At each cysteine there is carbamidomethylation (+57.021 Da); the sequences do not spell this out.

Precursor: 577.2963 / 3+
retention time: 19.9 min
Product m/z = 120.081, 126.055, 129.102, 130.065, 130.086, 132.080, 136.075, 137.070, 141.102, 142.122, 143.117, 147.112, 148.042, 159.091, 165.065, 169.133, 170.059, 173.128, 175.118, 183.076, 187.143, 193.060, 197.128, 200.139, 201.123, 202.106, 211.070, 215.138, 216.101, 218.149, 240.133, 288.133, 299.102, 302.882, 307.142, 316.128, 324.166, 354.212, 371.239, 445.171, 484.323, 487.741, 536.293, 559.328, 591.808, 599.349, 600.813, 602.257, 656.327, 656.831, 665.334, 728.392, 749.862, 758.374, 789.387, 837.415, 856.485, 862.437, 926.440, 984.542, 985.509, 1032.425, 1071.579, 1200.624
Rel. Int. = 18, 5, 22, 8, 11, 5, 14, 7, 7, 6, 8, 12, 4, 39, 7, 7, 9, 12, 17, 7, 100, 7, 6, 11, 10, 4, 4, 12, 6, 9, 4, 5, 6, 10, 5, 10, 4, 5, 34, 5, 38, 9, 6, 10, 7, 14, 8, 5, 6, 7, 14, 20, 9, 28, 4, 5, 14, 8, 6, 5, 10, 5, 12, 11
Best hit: TLWEESQKEDIPVR (0.99)
Modifications: none | Molecular formula: C76H120N20O26 | Monoisotopic mass: 1728.8683 Da | Mass error: -0.7 ppm | Matched intensity: 58% | Cleavages seen: 11 of 13 | Taxon: Mus musculus | Neutral mass: 1728.867 Da | Order not shown by the fragments: T1-L2, P12-V13
Annotated peaks:
  187.143 a2
  159.091 imm. W
  484.323 y4
  371.239 y3
  758.374 y12++
  728.392 y6
  175.118 y1
  599.349 y5
  856.485 y7
  665.334 y11++
  215.138 b2
  1071.579 y9
  1200.624 y10
  316.128 internal WE
  749.862 y12-NH3++
  600.813 y10++
  591.808 y10-H2O++
  656.831 y11-H2O++ 13C
  536.293 y9++
  656.327 y11-H2O++
  197.128 b2-H2O
  288.133 internal WE-CO
  354.212 y3-NH3
  445.171 internal WEE
  984.542 y8

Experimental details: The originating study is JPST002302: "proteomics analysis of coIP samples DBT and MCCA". Organism of origin: Mus musculus. Recorded for this sample: genotype: wild type; treatment: anti-MCCA antibody pull-down. Digestion enzyme: trypsin. Instrument: Q Exactive (fragmentation by HCD).